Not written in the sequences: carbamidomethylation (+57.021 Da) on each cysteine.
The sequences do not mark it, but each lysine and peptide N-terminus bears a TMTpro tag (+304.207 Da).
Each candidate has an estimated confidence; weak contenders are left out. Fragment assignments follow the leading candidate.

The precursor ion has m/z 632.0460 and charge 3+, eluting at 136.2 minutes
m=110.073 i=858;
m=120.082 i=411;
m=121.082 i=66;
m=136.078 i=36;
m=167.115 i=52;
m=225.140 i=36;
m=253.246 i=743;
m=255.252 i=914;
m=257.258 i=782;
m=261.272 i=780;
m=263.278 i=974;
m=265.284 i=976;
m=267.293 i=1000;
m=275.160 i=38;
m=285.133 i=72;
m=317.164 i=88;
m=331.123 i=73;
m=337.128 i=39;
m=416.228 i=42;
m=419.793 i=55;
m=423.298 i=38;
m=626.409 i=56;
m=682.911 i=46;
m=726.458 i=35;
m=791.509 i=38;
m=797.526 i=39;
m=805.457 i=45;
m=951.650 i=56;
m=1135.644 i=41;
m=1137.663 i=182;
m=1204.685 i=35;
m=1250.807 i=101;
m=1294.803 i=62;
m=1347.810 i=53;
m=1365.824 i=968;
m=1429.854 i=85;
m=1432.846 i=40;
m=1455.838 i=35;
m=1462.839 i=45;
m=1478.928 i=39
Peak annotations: b7+ = 1365.82; immonium H = 110.07; immonium F = 120.08; b6+ = 1250.81; b3+ = 951.65; b2++ = 419.79; b7-H2O+ = 1347.81; y3+ = 416.23; b8+ = 1478.93
Shortlist: {"TKIEGLDIHFI": "very likely, 95%"}
Modifications: only the fixed ones | Elemental formula: C76[13C]14H146N16[15N]4O23 | Theoretical neutral mass: 1893.1221 Da | Mass error: -3.1 ppm | Backbone bonds with an ion: 5 of 10 | Termini: one end was not made by the enzyme | Stretches of unproven order: T1-K2, E4-L6, H9-I11

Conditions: The sample is from Cricetulus griseus. Sample details: run type: fraction series; strain: CHO-K1 GS; material: cells; extract: tryptic peptides, high pH reversed-phase fraction; fraction: fraction 3. Cleaved with trypsin. MS/MS acquired on timsTOF Pro.